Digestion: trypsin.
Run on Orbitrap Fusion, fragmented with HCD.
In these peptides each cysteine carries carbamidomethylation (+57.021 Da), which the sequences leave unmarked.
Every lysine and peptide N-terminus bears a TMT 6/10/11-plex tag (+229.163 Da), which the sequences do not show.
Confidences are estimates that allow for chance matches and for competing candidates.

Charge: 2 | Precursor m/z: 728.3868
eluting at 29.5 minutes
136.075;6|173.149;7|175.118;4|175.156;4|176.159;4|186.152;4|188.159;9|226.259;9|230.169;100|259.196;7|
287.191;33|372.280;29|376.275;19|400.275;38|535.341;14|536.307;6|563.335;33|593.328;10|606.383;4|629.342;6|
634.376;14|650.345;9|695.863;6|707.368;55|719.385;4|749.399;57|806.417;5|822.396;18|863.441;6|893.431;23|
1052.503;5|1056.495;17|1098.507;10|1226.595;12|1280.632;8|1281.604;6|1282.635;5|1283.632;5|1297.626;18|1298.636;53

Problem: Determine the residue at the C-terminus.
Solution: Lysine, symbol K.

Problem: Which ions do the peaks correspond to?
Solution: 136.075 = Imm-Y | 230.169 = intact tag | 259.196 = a1 | 287.191 = b1 | 372.280 = a2 | 376.275 = y1 | 400.275 = b2 | 535.341 = a3 | 536.307 = y2 | 563.335 = b3 | 593.328 = y3 | 606.383 = a4 | 634.376 = b4 | 650.345 = y4 | 707.368 = y5 | 719.385 = prec-H2O++ | 749.399 = b5 | 806.417 = b6 | 822.396 = y6 | 863.441 = b7 | 893.431 = y7 | 1056.495 = y8

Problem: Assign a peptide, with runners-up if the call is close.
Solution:
- GLYADGGGCK (0.99)